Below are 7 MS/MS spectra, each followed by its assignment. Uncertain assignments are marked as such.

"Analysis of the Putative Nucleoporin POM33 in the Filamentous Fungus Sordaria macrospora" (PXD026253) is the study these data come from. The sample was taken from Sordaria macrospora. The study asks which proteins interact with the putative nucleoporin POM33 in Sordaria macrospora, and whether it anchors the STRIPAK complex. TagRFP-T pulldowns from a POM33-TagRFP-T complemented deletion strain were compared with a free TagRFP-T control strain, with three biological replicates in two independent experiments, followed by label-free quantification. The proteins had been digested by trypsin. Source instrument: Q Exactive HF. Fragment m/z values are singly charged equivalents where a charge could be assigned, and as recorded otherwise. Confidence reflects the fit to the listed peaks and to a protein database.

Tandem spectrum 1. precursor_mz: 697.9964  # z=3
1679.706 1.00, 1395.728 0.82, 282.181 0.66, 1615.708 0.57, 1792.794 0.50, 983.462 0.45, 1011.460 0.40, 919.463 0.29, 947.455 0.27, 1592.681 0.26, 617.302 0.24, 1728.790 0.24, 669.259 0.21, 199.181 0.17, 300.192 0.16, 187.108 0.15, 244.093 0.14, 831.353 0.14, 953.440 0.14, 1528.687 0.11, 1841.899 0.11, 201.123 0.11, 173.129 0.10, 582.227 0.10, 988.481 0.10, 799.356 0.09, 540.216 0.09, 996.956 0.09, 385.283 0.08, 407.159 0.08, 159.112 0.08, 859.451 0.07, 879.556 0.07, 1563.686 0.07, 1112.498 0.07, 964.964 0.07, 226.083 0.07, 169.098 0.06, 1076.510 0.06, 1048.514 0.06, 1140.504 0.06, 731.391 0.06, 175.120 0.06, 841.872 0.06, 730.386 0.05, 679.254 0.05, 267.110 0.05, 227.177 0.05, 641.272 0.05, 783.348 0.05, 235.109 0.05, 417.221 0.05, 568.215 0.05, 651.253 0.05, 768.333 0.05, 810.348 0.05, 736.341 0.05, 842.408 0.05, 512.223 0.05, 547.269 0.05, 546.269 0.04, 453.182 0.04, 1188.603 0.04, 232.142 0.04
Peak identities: 175.120 = y1, 232.142 = y2, 1011.460 = y9, 1140.504 = y10, 768.333 = y15 2+, 1592.681 = y16, 1679.706 = y17, 1792.794 = y18, 953.440 = y19 2+, 996.956 = y20 2+, 187.108 = b2, 300.192 = b3, 547.269 = y5-H2O, 810.348 = y7-NH3, 947.455 = y9-CH4SO, 1076.510 = y10-CH4SO, 1528.687 = y16-CH4SO, 1615.708 = y17-CH4SO, 831.353 = y17-H2O 2+, 1728.790 = y18-CH4SO, 964.964 = y20-CH4SO 2+, 169.098 = b2-H2O, 282.181 = b3-H2O, 159.112 = a2, 173.129 = int(SL-CO), 199.181 = int(LI-CO), 201.123 = int(SL), 227.177 = int(LI), 235.109 = int(SF), 267.110 = int(HE)
Top candidate: VSLISGGGSGHEPSFS[Formyl]SM[Oxidation]VGR
How sure: 40%
Other contenders: VSLISGGGSGHEPSFSS[Formyl]M[Oxidation]VGR (20%); VSLISGGGSGHEPS[Formyl]FSSM[Oxidation]VGR (15%); VSLISGGGS[Formyl]GHEPSFSSM[Oxidation]VGR (10%)
Localization is not certain.
Protein match: Dihydroxyacetone kinase (SMACR_02626, A0A8S9A4M4); Organism: Sordaria macrospora

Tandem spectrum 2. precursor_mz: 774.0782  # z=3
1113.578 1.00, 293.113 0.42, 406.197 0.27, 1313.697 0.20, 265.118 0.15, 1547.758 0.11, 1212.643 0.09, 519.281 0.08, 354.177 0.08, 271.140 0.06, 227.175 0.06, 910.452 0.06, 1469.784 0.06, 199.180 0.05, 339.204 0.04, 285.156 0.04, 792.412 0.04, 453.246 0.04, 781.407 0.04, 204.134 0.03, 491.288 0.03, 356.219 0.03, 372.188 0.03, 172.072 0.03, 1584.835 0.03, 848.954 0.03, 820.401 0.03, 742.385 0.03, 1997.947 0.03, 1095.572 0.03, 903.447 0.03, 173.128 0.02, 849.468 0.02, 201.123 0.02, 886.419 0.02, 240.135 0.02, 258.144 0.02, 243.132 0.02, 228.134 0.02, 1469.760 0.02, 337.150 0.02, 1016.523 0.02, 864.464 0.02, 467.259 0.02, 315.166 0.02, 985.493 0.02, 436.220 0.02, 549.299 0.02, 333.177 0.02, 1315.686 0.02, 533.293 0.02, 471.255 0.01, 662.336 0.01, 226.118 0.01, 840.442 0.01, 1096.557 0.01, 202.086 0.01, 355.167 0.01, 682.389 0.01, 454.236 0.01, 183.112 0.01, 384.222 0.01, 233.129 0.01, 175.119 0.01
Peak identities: 175.119 = y1, 453.246 = y8 2+, 1095.572 = b11, 1584.835 = b15
Top candidate: VFAEGIHVGGQRYVAFNIEGR with an M+1 precursor
How sure: 30%
Other contenders: NSLIQGTLAYDYVKGKEVHGK (25%)
The fragments do not clearly separate these candidates.

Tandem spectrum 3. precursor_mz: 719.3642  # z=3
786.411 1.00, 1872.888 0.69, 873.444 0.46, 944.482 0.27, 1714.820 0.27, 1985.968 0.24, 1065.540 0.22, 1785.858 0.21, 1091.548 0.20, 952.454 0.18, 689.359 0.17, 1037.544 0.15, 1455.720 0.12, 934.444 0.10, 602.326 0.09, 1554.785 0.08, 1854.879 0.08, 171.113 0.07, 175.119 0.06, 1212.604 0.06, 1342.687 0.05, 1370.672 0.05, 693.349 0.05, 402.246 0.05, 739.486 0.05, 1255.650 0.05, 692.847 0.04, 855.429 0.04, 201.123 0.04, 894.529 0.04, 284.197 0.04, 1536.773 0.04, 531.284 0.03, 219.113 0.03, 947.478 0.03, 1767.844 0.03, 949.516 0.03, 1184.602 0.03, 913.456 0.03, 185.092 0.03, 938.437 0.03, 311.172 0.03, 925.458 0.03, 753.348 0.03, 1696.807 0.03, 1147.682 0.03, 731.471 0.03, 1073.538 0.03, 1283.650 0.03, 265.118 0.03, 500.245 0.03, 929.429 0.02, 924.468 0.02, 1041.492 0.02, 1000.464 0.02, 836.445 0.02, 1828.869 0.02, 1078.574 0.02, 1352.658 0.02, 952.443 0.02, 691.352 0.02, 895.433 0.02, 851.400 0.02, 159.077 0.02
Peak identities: -
Top candidate: none found

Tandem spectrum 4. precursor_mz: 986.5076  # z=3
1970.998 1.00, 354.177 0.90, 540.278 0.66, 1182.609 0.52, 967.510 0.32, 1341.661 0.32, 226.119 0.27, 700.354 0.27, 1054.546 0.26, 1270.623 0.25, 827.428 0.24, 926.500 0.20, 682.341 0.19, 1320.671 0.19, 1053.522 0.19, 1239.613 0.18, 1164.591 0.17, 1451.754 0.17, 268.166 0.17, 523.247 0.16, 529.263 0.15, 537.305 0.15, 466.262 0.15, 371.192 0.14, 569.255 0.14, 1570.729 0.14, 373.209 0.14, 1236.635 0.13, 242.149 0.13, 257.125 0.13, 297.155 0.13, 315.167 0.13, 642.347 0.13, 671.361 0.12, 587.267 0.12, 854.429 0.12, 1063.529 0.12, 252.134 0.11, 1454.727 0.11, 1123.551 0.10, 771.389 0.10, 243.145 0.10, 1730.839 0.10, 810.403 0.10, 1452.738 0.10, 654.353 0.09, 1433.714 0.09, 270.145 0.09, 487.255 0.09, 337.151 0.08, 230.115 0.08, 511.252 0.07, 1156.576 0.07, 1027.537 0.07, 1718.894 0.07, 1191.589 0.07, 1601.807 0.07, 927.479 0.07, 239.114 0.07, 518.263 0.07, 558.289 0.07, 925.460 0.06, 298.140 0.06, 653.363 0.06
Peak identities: 315.167 = y3, 540.278 = y5, 653.363 = y6, 1239.613 = y12, 529.263 = b5, 642.347 = b6, 827.428 = b8, 926.500 = b9, 1054.546 = b10, 1182.609 = b11, 1451.754 = b14, 1718.894 = b17, 297.155 = y3-H2O, 298.140 = y3-NH3, 523.247 = y5-NH3, 1053.522 = y10-H2O, 511.252 = b5-H2O, 682.341 = b7-NH3, 810.403 = b8-NH3, 1164.591 = b11-H2O, 226.119 = int(QP), 252.134 = int(PTA-H2O), 257.125 = int(QQ), 268.166 = int(APV), 270.145 = int(PTA), 354.177 = int(QQP), 371.192 = int(AELG), 537.305 = int(PTAPVA), 587.267 = int(PATTSE)
Top candidate: LSQAELGQVQQPTAPVAPATTSELPQQPA
How sure: 90%
Protein match: MARVEL domain-containing protein (SMACR_03005, A0A8S8ZMC2); Organism: Sordaria macrospora

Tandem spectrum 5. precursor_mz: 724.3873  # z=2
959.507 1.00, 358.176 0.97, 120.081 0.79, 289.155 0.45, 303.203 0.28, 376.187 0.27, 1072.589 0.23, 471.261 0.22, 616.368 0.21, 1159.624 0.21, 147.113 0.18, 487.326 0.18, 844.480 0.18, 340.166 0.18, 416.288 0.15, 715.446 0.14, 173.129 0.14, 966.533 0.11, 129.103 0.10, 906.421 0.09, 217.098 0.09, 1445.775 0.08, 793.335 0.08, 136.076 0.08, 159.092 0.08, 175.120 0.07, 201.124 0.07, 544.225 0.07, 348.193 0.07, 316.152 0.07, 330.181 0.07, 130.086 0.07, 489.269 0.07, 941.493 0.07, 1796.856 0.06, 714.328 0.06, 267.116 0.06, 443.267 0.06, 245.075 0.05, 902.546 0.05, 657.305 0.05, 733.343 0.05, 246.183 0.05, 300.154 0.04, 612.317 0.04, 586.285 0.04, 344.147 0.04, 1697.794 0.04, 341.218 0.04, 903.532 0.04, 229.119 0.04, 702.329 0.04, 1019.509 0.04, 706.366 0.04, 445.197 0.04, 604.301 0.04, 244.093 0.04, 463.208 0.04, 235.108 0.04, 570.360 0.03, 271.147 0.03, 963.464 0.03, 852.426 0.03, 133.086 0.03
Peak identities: 147.113 = y1, 246.183 = y2, 303.203 = y3, 416.288 = y4, 487.326 = y5, 616.368 = y6, 715.446 = y7, 844.480 = y8, 959.507 = y9, 1072.589 = y10, 1159.624 = y11, 289.155 = b2, 376.187 = b3, 489.269 = b4, 604.301 = b5, 733.343 = b6, 129.103 = y1-H2O, 130.086 = y1-NH3, 941.493 = y9-H2O, 271.147 = b2-H2O, 358.176 = b3-H2O, 471.261 = b4-H2O, 586.285 = b5-H2O, 348.193 = a3, 173.129 = int(SI-CO), 201.124 = int(SI), 217.098 = int(FS-H2O), 229.119 = int(ID), 235.108 = int(FS), 245.075 = int(DE), 300.154 = int(VEA), 316.152 = int(SID), 341.218 = int(ALGV), 344.147 = int(DEV), 445.197 = int(SIDE), 120.081 = imm F
Top candidate: [Formyl]-IFSIDEVEALGVK
How sure: 85%
Protein match: AMP-dependent synthetase/ligase domain-containing protein (SMACR_02381, A0A8S8ZQL4); Organism: Sordaria macrospora

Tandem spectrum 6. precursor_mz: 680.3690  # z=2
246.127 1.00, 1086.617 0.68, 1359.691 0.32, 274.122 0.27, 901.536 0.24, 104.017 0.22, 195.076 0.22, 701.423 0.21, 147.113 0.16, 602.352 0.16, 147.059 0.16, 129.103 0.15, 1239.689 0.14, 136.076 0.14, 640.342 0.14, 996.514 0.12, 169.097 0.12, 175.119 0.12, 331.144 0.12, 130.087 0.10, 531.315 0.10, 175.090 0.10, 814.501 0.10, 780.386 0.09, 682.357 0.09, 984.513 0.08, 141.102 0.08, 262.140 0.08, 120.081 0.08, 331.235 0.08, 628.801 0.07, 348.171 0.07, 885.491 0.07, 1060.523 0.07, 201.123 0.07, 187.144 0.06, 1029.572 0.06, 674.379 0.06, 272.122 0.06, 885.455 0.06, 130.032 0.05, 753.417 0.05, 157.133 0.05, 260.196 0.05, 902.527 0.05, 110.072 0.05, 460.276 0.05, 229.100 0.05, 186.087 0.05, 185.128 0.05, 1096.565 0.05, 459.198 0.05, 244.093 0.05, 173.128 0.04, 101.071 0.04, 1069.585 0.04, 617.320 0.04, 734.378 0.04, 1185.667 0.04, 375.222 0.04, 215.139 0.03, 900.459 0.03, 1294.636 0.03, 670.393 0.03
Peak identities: 147.113 = y1, 260.196 = y2, 331.235 = y3, 460.276 = y4, 531.315 = y5, 602.352 = y6, 701.423 = y7, 814.501 = y8, 901.536 = y9, 1086.617 = y11, 1185.667 = y12, 274.122 = b2, 331.144 = b3, 459.198 = b4, 900.459 = b9, 129.103 = y1-H2O, 130.087 = y1-NH3, 1069.585 = y11-NH3, 147.059 = a1, 246.127 = a2, 157.133 = int(AL-CO), 173.128 = int(SI-CO), 185.128 = int(AL), 186.087 = int(GQ), 201.123 = int(SI), 272.122 = int(AAE), 101.071 = imm Q
Top candidate: C[Propionamide]VGQSIVAAEALK
How sure: 90%
Protein match: Pyruvate dehydrogenase E1 component subunit beta (SMACR_01215, A0A8S8ZN94); Organism: Sordaria macrospora

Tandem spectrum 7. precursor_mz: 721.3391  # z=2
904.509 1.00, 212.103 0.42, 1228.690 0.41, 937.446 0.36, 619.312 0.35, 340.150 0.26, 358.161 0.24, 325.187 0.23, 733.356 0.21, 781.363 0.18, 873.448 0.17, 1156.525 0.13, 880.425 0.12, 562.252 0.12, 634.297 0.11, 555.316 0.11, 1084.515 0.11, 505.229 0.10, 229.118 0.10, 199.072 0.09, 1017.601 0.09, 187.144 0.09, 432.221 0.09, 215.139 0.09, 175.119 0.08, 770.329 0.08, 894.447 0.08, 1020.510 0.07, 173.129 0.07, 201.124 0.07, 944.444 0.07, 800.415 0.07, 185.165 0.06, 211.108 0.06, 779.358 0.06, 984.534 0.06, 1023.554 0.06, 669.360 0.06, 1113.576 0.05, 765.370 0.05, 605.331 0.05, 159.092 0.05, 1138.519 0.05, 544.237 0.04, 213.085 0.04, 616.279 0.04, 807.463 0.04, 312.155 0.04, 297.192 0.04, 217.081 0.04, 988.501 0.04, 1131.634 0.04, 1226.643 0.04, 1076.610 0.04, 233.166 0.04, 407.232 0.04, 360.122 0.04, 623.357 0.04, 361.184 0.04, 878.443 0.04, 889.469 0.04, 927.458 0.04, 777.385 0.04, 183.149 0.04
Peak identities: 407.232 = y3, 619.312 = y5, 733.356 = y6, 880.425 = y7, 937.446 = y8, 1084.515 = y9, 229.118 = b2, 358.161 = b3, 505.229 = b4, 562.252 = b5, 555.316 = y5-CH4SO, 669.360 = y6-CH4SO, 873.448 = y8-CH4SO, 1020.510 = y9-CH4SO, 211.108 = b2-H2O, 340.150 = b3-H2O, 544.237 = b5-H2O, 201.124 = a2, 360.122 = int(PDM[Oxidation])
Top candidate: [Formyl]-LSEFGFNPDM[Oxidation]IK
How sure: 85%
Protein match: Elongation factor 3 (SMACR_03040, A0A8S8ZNZ7); Organism: Sordaria macrospora